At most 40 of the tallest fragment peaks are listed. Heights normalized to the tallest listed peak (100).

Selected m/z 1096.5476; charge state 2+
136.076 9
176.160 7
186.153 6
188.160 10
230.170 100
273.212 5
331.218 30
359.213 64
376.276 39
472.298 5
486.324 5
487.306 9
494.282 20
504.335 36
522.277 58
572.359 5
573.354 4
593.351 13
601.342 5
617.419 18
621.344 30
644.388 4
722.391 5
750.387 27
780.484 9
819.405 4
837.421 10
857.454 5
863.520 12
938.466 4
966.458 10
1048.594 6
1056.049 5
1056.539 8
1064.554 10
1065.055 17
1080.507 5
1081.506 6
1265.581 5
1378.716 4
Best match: [+229.1629]-EYVESENGQM[+15.9949]YIQK[+229.1629]
Probability correct: 0.90
Not ruled out: none
Formula: C90[13C]8H152N20[15N]2O32S
Error: -3.0 ppm
Explained intensity: 89%
Cleavages seen: 12 of 13
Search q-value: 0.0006
Precursor neutral mass: 2191.081 Da
What each peak is:
136.076  imm Y
230.170  cleaved tag
331.218  a1
359.213  b1
376.276  y1
486.324  y2-H2O
487.306  y2-NH3
494.282  a2
504.335  y2
522.277  b2
593.351  a3
617.419  y3
621.344  b3
722.391  a4
750.387  b4
780.484  y4
819.405  b5-H2O
837.421  b5
863.520  y5-CH4SO
938.466  a6
966.458  b6
1048.594  y7-CH4SO
1064.554  precursor-CH4SO(2+)
1065.055  precursor-CH4SO(2+)+i
1080.507  b7
1081.506  b7+i
1265.581  b9
1378.716  y10-CH4SO

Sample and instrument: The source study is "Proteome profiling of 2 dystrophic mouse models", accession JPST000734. Organism: Mus musculus. Recorded for this sample: strain: C57BL/6 background; material: tibialis anterior muscle; health: mixed: healthy and Duchenne muscular dystrophy models; time: 80 weeks of age; multiplexed genotypes: wild type, mdx, mdx52 (3 mice each); fraction: IEF fraction 32. The protein sample was treated with trypsin for digestion. The mass spectrometer used was Q Exactive, with HCD as the fragmentation method.